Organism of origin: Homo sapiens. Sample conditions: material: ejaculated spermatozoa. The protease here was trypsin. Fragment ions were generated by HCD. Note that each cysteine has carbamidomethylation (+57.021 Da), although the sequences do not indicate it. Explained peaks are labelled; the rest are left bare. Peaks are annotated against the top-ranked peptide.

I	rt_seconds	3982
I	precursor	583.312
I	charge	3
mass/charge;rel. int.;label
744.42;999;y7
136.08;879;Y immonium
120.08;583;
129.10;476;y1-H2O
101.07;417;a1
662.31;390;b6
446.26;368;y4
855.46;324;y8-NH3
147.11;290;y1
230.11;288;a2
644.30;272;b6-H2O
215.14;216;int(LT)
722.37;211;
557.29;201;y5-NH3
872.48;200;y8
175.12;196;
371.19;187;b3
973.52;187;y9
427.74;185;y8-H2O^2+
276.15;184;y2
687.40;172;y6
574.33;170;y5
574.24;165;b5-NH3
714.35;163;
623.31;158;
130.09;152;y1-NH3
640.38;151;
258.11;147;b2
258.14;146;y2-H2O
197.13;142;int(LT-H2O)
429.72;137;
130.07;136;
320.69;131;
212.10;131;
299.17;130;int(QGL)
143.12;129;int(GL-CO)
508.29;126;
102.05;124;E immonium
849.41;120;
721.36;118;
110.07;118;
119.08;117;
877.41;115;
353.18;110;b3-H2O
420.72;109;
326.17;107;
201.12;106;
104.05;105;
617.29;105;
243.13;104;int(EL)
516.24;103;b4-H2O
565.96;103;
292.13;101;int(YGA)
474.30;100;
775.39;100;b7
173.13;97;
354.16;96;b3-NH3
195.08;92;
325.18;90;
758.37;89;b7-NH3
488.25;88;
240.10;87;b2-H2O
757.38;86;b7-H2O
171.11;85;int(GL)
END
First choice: QELYGALTQGLQGLEK, 99%
Formula: C77H126N20O26
Calculated mass: 1746.9152 Da
Matched intensity: 69%
Taxon: Homo sapiens
Precursor neutral mass: 1746.914 Da
Residues whose order the peaks leave open: Q1-E2, Y4-A6, G13-L14